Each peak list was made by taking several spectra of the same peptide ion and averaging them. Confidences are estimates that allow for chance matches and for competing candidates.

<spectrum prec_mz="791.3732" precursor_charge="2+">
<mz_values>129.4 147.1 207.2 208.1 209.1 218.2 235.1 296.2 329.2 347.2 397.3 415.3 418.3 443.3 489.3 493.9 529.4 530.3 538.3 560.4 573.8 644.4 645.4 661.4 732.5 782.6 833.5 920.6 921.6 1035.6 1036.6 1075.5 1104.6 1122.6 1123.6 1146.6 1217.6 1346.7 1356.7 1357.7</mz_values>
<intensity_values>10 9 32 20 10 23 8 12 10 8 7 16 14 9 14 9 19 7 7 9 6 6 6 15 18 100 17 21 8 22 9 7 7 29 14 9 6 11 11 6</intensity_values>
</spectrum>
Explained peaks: 147.1 (y1 +K); 218.2 (y2 +A); 347.2 (y3 +E); 418.3 (y4 +A); 489.3 (y5 +A); 560.4 (y6 +A); 661.4 (y7 +T); 732.5 (y8 +A); 833.5 (y9 +T); 920.6 (y10 +S); 1035.6 (y11 +D); 1122.6 (y12 +S); 1356.7 (y14 +SF); 329.2 (y3-H2O); 1104.6 (y12-H2O); 296.2 (b3-NH3); 443.3 (b4-NH3); 529.4 (b5-H2O); 1075.5 (b11-H2O); 1146.6 (b12-H2O); 1217.6 (b13-H2O); 1346.7 (b14-H2O); 782.6 (p-H2O++); 921.6 (y10 iso1); 1036.6 (y11 iso1); 1123.6 (y12 iso1); 1357.7 (y14 iso1)
Leading candidate: QPSFSDSTATAAAEAK
Match confidence: 0.99
Competing matches: nothing close
Chemical formula: C66H104N18O27
Order not fixed by the main ion series: Q1-P2, S3-F4

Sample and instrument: The sample analysed here came from Zea mays. Fragmentation used: HCD. The fragment scans are low resolution (about ±0.5 m/z).